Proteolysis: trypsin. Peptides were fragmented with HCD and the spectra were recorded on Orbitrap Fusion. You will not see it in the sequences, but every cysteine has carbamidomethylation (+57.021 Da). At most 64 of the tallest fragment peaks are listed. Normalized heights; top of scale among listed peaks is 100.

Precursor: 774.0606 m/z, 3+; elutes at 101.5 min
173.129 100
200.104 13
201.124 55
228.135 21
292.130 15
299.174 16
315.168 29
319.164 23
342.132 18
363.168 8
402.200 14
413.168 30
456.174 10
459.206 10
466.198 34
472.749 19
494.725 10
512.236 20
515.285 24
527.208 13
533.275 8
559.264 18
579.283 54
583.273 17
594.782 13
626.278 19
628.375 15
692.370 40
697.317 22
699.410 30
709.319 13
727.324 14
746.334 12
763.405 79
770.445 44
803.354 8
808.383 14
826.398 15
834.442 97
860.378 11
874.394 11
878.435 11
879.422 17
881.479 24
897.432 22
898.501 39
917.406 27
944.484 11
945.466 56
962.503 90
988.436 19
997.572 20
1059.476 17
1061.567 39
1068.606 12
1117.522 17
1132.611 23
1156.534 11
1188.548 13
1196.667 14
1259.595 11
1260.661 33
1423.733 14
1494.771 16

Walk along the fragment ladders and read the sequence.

Precursor m/z 774.0606 at 3+ works out to 2319.160 Da neutral mass.

y series | from C-terminus | start H2O + H+ (19.018):
y? 319.164: +300.146 = an unresolved gap
y? 466.198: +147.034 = M(+15.99)
y? 579.283: +113.085 = L/I
y? 692.370: +113.087 = L/I
y? 763.405: +71.035 = A
y? 834.442: +71.037 = A
y? 962.503: +128.061 = Q
y? 1061.567: +99.064 = V
y? 1132.611: +71.044 = A
y? 1260.661: +128.050 = a gap (could be Q, or A + G, in either order)
y? 1423.733: +163.072 = Y
y? 1494.771: +71.038 = A
MH+ minus the last y ion: 825.40 = an unresolved gap

With a proton (1.007) as the starting point, the b ladder from the N-terminus reads:
b2 201.124: +200.117 = a gap (could be L/I + S, or T + V, in either order)
b3 315.168: +114.044 = N
b? 727.324: +412.156 = an unresolved gap
b? 826.398: +99.074 = V
b? 897.432: +71.034 = A
b? 1117.522: +220.090 = a gap (could be G + Y, in either order)
b? 1188.548: +71.026 = A
b? 1259.595: +71.047 = A

b 1117.522 plus y 1260.661 differs from the neutral mass plus two protons by 57.01 = G

Combined: <gap 200.117>N<gap 412.156>VAYGAAVQAALLM(+15.99)<gap 300.146>. These steps give only the mass of each gap. L stands for leucine or isoleucine, which have the same mass.

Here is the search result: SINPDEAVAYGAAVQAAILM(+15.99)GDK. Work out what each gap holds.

The gap of 200.117 is SI, calculated 200.116.
The gap of 412.156 is PDEA, calculated 412.159.
The gap of 300.146 is GDK, calculated 300.143.
The whole peptide comes to 2319.142 Da, against 2319.160 measured.

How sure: 0.99
Labelled peaks:
ion	m/z
y3	319.164
y4	466.198
y5	579.283
y6	692.370
y7	763.405
y8	834.442
y9	962.503
y10	1061.567
y11	1132.611
y13	1260.661
y14	1423.733
y15	1494.771
b2	201.124
b3	315.168
b7	727.324
b8	826.398
b9	897.432
b11	1117.522
b12	1188.548
b13	1259.595
y4-CH4SO	402.200
y5-CH4SO	515.285
y7-CH4SO	699.410
y8-CH4SO	770.445
y9-CH4SO	898.501
y9-H2O	944.484
y9-NH3	945.466
y9-H2O(2+)	472.749
y10-CH4SO	997.572
y11-CH4SO	1068.606
y13-CH4SO	1196.667
b7-H2O	709.319
b8-H2O	808.383
b9-H2O	879.422
a2	173.129
int QA	200.104
int IN	228.135
int AYG	292.130
int AVQ	299.174
int PDE	342.132
int AYGA	363.168
int PDEA	413.168
int NPDE	456.174
int PDEAV	512.236
int PDEAVA	583.273